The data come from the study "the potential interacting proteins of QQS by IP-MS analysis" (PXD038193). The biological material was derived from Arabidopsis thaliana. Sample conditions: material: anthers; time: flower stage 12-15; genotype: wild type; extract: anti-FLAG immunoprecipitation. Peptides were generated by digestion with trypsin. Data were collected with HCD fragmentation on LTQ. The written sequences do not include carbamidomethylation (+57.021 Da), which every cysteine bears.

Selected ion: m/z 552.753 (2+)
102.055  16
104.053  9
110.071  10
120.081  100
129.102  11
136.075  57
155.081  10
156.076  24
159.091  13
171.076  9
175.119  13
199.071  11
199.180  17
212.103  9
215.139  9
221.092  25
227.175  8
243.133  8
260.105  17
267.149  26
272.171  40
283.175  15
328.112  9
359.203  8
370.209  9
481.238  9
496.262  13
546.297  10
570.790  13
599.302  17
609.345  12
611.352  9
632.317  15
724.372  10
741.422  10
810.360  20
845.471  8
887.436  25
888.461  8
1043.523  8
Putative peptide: FFTSWDSSK (60%)
Observed mass: 1103.491 Da
Peaks accounted for: 810.360 [y7] | 129.102 [y1-18] | 267.149 [a2] | 120.081 [immonium F] | 159.091 [immonium W]
Likely also present: YGAGIGPGVYDIHSPR, 3+, precursor 553.61. Ions: 175.119 [y1] | 221.092 [b2] | 272.171 [y2] | 359.203 [y3] | 496.262 [y4] | 609.345 [y5] | 724.372 [y6] | 887.436 [y7] | 1043.523 [y9]